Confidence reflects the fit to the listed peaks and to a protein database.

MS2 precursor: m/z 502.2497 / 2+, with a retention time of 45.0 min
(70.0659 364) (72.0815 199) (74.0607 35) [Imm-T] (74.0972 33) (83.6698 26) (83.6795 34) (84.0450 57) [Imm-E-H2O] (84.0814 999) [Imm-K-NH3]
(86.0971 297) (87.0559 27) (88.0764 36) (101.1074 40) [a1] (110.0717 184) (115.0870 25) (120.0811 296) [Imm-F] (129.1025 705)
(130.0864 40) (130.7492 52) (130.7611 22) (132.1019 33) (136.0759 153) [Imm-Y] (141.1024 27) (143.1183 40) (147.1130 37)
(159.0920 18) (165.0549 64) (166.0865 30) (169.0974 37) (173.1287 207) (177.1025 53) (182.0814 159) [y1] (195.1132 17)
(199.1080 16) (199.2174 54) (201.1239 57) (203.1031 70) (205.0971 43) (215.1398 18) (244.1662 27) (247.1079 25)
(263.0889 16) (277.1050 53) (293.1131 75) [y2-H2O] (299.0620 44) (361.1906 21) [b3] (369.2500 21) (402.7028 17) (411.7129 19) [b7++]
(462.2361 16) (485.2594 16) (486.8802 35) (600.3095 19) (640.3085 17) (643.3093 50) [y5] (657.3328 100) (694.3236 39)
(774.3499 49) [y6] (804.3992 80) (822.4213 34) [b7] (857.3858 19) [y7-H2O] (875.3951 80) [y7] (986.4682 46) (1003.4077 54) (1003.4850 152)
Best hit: KTMKGFEY (prob. 0.98)
PTMs: none | Elemental formula: C46H70N10O13S | Calculated mass: 1002.4845 Da | Bonds covered: 4 of 7 | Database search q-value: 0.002 | Protein match: PRELI domain-containing protein 1, mitochondrial (PRELID1, Q9Y255) | Species: Homo sapiens | Measured neutral mass: 1002.485 Da | Residues the ladder does not order: K4-E7

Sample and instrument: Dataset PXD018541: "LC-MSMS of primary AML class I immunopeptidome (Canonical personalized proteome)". Sample organism: Homo sapiens. The study sought tumor-specific antigens for an anti-leukemia vaccine by deep profiling of MHC class I-presented peptides from primary acute myeloid leukemia samples of 19 patients. Immunopeptidomes were searched against personalized canonical proteomes derived from each patient's RNA sequencing. One patient sample was expanded as a xenograft tumor in immunodeficient mice. Conditions of this sample: material: leukemic blasts; clinical group: acute myeloid leukemia; extract: MHC class I peptides. Digestion enzyme: none used. Mass spectrometer used: Q Exactive HF.